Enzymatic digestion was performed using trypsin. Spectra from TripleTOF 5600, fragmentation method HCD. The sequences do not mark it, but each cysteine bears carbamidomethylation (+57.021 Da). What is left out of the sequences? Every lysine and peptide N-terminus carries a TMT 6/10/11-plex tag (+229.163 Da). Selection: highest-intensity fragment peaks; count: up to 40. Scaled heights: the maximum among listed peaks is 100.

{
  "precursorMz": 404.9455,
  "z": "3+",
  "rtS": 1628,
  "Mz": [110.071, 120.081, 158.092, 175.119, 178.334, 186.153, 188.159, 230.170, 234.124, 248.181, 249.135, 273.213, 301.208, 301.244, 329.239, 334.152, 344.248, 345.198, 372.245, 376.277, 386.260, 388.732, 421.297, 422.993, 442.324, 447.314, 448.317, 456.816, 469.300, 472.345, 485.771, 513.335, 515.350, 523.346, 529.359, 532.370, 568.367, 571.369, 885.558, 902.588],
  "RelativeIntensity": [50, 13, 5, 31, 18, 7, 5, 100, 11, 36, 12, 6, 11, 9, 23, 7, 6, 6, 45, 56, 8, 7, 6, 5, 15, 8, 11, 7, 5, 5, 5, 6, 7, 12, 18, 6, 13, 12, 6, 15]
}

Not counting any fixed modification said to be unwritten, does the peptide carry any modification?
The answer is no.

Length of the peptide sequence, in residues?
Number of residues: 7.

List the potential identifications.
AAPVIKR (almost certain, 99%)

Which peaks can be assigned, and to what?
* 158.092 = y1-NH3
* 175.119 = y1
* 230.170 = cleaved tag
* 273.213 = a1
* 301.208 = b1
* 344.248 = a2
* 372.245 = b2
* 421.297 = y5++
* 456.816 = y6++
* 469.300 = b3
* 515.350 = y2-NH3
* 532.370 = y2
* 568.367 = b4